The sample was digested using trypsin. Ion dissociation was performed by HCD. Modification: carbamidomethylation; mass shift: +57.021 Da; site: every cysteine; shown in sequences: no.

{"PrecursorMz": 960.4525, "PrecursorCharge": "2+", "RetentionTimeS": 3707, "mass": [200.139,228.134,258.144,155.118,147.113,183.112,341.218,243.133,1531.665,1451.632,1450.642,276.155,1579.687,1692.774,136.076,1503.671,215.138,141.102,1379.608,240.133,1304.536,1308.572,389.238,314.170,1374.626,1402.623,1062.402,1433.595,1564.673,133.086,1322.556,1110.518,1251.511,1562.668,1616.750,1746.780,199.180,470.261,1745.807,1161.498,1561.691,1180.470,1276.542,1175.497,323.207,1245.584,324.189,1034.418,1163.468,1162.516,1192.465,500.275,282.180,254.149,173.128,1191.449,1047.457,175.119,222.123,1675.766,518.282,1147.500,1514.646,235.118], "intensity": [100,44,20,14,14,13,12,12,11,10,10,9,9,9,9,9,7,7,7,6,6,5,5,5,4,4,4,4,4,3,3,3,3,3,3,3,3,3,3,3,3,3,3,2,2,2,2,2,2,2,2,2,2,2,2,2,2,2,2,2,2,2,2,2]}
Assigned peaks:
147.113 y1
276.155 y2
389.238 y3
518.282 y4
1047.457 y8
1161.498 y9
1308.572 y10
1379.608 y11
1450.642 y12
1579.687 y13
1692.774 y14
228.134 b2
341.218 b3
470.261 b4
1402.623 b12
1531.665 b13
258.144 y2-H2O
500.275 y4-H2O
1562.668 y13-NH3
323.207 b3-H2O
324.189 b3-NH3
1514.646 b13-NH3
200.139 a2
1374.626 a12
1503.671 a13
215.138 LE-CO internal
243.133 LE internal
314.170 LEA internal
136.076 imm. Y
Best match: NILEAAFNTNYEEIEK with a sodium ion in place of a proton (+21.982 Da); the site is not settled
Assignment confidence: strong
Not ruled out: n/a
Measured neutral mass: 1918.890 Da